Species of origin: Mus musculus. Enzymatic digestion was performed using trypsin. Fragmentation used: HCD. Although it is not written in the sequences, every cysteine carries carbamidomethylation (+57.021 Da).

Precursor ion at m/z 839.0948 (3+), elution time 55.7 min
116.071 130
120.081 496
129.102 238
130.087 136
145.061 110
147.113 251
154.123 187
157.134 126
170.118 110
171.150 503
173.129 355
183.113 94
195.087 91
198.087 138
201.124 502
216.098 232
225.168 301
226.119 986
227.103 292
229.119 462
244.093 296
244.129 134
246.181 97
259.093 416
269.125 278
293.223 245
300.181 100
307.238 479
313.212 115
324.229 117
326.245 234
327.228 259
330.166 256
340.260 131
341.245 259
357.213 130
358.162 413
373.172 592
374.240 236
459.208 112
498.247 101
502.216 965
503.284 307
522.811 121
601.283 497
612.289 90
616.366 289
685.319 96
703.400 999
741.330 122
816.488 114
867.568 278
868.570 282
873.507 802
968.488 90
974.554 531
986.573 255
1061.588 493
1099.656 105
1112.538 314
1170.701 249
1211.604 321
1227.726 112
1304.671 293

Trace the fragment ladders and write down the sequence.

Neutral precursor mass: 2514.263 Da, from m/z 839.0948 at charge 3+.

y series, C-terminal residue first, counted from water plus a proton (19.018):
y1 147.113: +128.095 = K
y2 246.181: +99.068 = V
y3 374.240: +128.059 = Q
y4 503.284: +129.044 = E
y5 616.366: +113.082 = L/I
y6 703.400: +87.034 = S
y7 816.488: +113.088 = L/I
y8 873.507: +57.019 = G
y9 974.554: +101.047 = T
y10 1061.588: +87.034 = S
y12 1304.671: +243.083 = maybe D + Q, or E + N, or G + W; order not shown
Last y ion to whole peptide (MH+): 1210.60 = unidentified residues

The b ions, taken from the N-terminus, build up from a proton (1.007):
b ion 145.061: +144.054 = maybe G + S; order not shown
b ion 244.129: +99.068 = V
b ion 373.172: +129.043 = E
b ion 502.216: +129.044 = E
b ion 601.283: +99.067 = V
b ion 1112.538: +511.255 = unidentified residues
b ion 1211.604: +99.066 = V

These singly charged ions give only part of the sequence: [gap 144.054]VEEV[gap 511.255]V[gap 243.083]STGLSLEQVK. Leu and Ile weigh the same, so both are written L.

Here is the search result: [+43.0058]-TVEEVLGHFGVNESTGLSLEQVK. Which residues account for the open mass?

[+43.0058]-T weighs 144.053, for the gap of 144.054.
LGHFG weighs 511.254, for the gap of 511.255.
NE weighs 243.086, for the gap of 243.083.
Peptide mass: 2514.260 Da (calculated).

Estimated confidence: 0.90
Peak annotations:
147.113 y1
246.181 y2
374.240 y3
503.284 y4
616.366 y5
703.400 y6
816.488 y7
873.507 y8
974.554 y9
1061.588 y10
1304.671 y12
145.061 b1
244.129 b2
373.172 b3
502.216 b4
601.283 b5
1112.538 b10
1211.604 b11
129.102 y1-H2O
130.087 y1-NH3
357.213 y3-NH3
226.119 b2-H2O
173.129 internal LS-CO
183.113 internal LS-H2O
195.087 internal GH
201.124 internal LS
216.098 internal NE-CO
229.119 internal VE
244.093 internal NE
259.093 internal EE
330.166 internal SLE
358.162 internal VEE
120.081 imm(F)